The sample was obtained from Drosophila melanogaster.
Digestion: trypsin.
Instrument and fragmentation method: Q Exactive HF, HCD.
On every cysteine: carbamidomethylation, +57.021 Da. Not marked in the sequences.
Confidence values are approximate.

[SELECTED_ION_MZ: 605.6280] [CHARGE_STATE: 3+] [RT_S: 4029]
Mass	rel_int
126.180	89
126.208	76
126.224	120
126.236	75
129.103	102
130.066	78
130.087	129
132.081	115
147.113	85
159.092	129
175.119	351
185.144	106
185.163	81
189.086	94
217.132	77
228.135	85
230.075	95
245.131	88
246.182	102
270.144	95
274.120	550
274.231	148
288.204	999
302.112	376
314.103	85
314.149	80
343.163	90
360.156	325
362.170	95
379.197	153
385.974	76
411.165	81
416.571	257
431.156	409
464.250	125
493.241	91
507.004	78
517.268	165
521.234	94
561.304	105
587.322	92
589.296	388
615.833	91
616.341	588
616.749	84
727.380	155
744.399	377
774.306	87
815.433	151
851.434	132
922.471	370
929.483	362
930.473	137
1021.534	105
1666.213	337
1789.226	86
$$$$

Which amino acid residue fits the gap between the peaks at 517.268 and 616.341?
The gap amounts to 99.073; the matching residue is valine (V) at residue mass 99.068.

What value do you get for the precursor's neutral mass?
The neutral mass is 1813.862 Da, from (m/z − 1.00728) × 3.

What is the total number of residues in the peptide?
Number of residues: 15.

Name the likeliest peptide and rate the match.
{"DWEINDLNAQVNDLR": 0.99}

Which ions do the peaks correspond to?
- y1, 175.119
- y2, 288.204
- y4, 517.268
- y5, 616.341
- y6, 744.399
- y7, 815.433
- y8, 929.483
- b2, 302.112
- b3, 431.156
- y6-NH3, 727.380
- a2, 274.120
- int(IN), 228.135
- int(ND), 230.075
- int(IND), 343.163
- Imm-W, 159.092

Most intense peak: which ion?
Assignment for m/z 288.204: y2, i.e. the last 2 residues (LR), charge 1+.